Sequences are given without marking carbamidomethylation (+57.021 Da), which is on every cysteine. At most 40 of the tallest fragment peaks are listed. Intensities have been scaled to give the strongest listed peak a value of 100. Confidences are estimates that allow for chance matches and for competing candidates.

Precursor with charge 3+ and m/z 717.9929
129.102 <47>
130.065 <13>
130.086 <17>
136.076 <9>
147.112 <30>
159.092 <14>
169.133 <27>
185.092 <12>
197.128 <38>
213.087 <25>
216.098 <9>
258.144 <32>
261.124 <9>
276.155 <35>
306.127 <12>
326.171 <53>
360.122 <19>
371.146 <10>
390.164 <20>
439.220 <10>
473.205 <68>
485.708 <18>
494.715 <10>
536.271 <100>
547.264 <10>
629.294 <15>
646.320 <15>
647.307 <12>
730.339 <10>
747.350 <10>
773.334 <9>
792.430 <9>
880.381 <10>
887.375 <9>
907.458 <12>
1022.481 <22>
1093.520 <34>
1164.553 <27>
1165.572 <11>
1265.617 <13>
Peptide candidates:
  [Acetyl]-LGEMWNNTAADDKQPYEK (99%)
Error: -0.5 ppm | From protein: High mobility group protein B1 (HMGB1, P09429) | Location: 129-146 | Observed mass: 2150.957 Da
Fragment annotation:
* 129.102 = y1-H2O
* 130.086 = y1-NH3
* 136.076 = imm. Y
* 147.112 = y1
* 159.092 = imm. W
* 216.098 = internal NT
* 258.144 = y2-H2O
* 261.124 = internal PY
* 276.155 = y2
* 390.164 = internal PYE
* 439.220 = y3
* 473.205 = b4
* 536.271 = y4
* 547.264 = y9(2+)
* 646.320 = y5-H2O
* 647.307 = y5-NH3
* 747.350 = y13(2+)
* 773.334 = b6
* 792.430 = y6
* 887.375 = b7
* 907.458 = y7
* 1022.481 = y8
* 1093.520 = y9
* 1164.553 = y10
* 1265.617 = y11

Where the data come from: Origin (species): Homo sapiens. The sample: clinical group: histologically normal; time: adult; material: CD8+ T cells; extract: SDS-PAGE gel protein fractionation; method: gel fractionation, LTQ Orbitrap Elite; fraction: 18. Digestion of the proteins employed trypsin. Fragmentation type: HCD.